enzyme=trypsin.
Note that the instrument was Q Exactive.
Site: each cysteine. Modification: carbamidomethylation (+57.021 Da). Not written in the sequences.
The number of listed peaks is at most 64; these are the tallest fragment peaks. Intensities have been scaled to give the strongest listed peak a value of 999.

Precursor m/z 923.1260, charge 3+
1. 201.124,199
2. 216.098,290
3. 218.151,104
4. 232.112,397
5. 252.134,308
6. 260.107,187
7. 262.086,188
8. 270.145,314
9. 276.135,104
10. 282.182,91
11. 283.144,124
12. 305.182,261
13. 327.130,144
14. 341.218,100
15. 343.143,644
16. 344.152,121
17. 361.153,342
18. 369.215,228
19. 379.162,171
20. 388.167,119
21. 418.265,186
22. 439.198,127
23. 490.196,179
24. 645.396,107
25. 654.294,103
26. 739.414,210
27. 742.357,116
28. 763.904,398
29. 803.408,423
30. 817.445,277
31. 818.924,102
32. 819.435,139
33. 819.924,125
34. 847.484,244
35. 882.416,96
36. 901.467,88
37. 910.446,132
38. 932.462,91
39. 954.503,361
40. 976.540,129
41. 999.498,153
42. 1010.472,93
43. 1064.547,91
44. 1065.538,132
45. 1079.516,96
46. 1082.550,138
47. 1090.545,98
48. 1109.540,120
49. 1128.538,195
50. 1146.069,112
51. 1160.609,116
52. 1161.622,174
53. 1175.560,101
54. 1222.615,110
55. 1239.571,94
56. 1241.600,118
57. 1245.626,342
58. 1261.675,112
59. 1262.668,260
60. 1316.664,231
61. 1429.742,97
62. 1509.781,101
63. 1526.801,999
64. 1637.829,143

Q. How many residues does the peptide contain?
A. Residue count: 24.

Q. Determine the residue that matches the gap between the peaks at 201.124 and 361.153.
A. The peaks are 160.029 apart, matching cysteine (C) with carbamidomethylation with residue mass 160.031.

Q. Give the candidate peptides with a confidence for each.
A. VTCVQSQYFQPLAYQHGDQVLSAK, confident, 99%

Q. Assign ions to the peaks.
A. 201.124 b2, 216.098 int(QS), 218.151 y2, 232.112 int(CV-CO), 260.107 int(CV), 262.086 int(TC), 276.135 int(FQ), 282.182 int(PLA), 305.182 y3, 341.218 int(QVL), 343.143 b3-H2O, 361.153 b3, 379.162 int(SQY), 388.167 int(CVQ), 418.265 y4, 439.198 int(QYF), 645.396 y6, 763.904 y14²⁺, 817.445 y8, 818.924 y15-H2O²⁺, 901.467 y16²⁺, 954.503 y9, 1064.547 y10-H2O, 1065.538 y10-NH3, 1090.545 y19²⁺, 1146.069 y20-NH3²⁺, 1175.560 b20²⁺, 1245.626 y11, 1316.664 y12, 1429.742 y13, 1509.781 y14-NH3, 1526.801 y14, 1637.829 y15-NH3
Apparently also in the isolation window: AYHEQLSVAEITNACFEPANQM[Oxidation]VK, charge 3, m/z 922.77; its peaks: 742.357 b6, 803.408 y7, 999.498 b9, 1079.516 y9, 1128.538 b10